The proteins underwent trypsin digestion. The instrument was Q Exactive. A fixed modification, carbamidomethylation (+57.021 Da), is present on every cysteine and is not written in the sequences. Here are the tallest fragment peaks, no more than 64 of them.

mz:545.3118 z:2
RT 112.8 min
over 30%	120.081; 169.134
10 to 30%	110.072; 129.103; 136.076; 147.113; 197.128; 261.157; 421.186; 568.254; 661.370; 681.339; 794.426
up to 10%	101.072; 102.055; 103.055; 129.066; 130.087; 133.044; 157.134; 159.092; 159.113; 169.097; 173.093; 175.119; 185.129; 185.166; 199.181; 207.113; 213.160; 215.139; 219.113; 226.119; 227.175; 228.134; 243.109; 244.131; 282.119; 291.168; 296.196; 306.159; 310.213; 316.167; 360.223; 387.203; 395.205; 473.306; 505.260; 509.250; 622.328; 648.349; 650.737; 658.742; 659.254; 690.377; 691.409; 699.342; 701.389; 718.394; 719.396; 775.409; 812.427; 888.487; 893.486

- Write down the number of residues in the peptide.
  Residue count: 9.

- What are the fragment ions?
  120.081 (imm. F), 129.103 (y1-18), 130.087 (y1-17), 133.044 (imm. C(cam)), 147.113 (y1), 169.134 (a2), 185.166 (int(VL-28)), 197.128 (b2), 199.181 (int(LI-28)), 213.160 (int(VL)), 227.175 (int(LI)), 244.131 (y2-17), 261.157 (y2), 296.196 (b3), 310.213 (int(PVL)), 421.186 (y3), 568.254 (y4), 681.339 (y5), 794.426 (y6), 893.486 (y7)

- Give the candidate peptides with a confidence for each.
  VPVLIFCNK
Posterior probability: 99%
Other possibilities: -